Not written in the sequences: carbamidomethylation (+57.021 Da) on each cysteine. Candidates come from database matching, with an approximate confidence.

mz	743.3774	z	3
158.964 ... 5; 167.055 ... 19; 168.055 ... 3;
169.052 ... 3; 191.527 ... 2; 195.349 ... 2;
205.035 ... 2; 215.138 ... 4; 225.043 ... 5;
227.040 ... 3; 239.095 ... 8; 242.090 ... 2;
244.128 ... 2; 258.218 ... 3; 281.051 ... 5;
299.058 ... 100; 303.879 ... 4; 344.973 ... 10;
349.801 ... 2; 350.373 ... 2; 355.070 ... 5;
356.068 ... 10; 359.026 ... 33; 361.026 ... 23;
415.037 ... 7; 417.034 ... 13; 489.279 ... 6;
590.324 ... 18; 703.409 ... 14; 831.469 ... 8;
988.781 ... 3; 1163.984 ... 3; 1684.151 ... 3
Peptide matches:
1) LTIDGQTYDINYQITGGSLR [90%]
Modifications: none; Molecular formula: C97H154N26O34; Monoisotopic mass: 2227.1121 Da; Precursor mass error: -0.8 ppm; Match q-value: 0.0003; From protein: PEFG-CTERM sorting domain-containing protein (NVIE_013530, A0A060HPV9); Protein positions: 133-152; Taxon: Nitrososphaera viennensis; Measured neutral mass: 2227.110 Da; Residues the ladder does not order: L1-T2, I3-Y12, G16-R20
Matched peaks: 590.324 y6 | 703.409 y7 | 831.469 y8 | 489.279 y5 | 215.138 b2

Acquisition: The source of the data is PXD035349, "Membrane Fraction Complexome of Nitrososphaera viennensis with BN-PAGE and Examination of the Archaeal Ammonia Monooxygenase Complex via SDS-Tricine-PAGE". Sample origin: Nitrososphaera viennensis EN76. The sample: strain: EN76; material: membrane fraction; medium: freshwater medium with ammonium chloride and pyruvate; setting: continuous bioreactor culture; extract: n-dodecyl-beta-D-maltoside solubilised membrane proteins, gel bands. Protein digestion was performed with trypsin. Acquired on Q Exactive HF. Multiply charged fragments may be listed at their singly charged m/z, since the data were charge-deconvoluted.